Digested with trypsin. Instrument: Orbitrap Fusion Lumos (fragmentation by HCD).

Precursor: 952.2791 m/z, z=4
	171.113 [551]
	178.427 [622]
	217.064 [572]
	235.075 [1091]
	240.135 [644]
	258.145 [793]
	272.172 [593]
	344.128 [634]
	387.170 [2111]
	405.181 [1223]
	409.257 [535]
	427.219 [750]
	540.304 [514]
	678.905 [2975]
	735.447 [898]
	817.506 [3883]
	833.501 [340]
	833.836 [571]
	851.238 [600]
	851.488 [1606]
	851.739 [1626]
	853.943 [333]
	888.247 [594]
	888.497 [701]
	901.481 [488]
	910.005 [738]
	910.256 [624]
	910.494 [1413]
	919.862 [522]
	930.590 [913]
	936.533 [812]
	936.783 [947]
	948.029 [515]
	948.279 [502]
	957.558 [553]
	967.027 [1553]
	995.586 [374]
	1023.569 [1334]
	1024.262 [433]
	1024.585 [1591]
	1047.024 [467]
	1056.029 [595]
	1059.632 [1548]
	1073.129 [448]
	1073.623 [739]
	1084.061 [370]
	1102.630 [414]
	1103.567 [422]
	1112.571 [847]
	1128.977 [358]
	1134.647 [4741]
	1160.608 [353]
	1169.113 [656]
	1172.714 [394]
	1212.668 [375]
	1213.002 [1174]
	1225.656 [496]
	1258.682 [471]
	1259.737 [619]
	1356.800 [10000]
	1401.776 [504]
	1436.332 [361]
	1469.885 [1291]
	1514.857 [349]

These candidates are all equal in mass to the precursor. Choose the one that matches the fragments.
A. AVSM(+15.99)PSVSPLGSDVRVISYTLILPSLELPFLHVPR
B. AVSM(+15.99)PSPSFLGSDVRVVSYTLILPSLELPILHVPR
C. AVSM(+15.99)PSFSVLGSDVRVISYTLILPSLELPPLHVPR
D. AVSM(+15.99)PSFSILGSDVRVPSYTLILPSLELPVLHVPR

D, which is AVSM(+15.99)PSFSILGSDVRVPSYTLILPSLELPVLHVPR. The matched b and y ions number 6 for A, 6 for B, 7 for C and 23 for D.

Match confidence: very strong
Peak labels:
y12: 1356.800
y31^3: 1134.647
y7: 817.506
y12^2: 678.905
b4-H2O: 387.170
y9: 1059.632
y13: 1469.885
b4: 405.181
y33^3 13C: 1213.002
int. SM(+15.99): 235.075
y8: 930.590
y13^2: 735.447
b21^2: 1112.571
b3: 258.145
int. PSLE: 427.219
b22^2: 1169.113
b3-H2O: 240.135
b20^2: 1056.029
y2: 272.172
int. SM(+15.99)-H2O: 217.064
y22^3 13C: 833.836
y26^3: 957.558
b2: 171.113
y7^2: 409.257
y25^3: 919.862
p-NH3^4: 948.029
int. PSLEL: 540.304
p-NH3^4 13C: 948.279
b23^2: 1225.656
b20-H2O^2: 1047.024
y28^3: 1024.262
b21-H2O^2: 1103.567
y10: 1172.714
y33^3: 1212.668
b22-NH3^2: 1160.608
y22^3: 833.501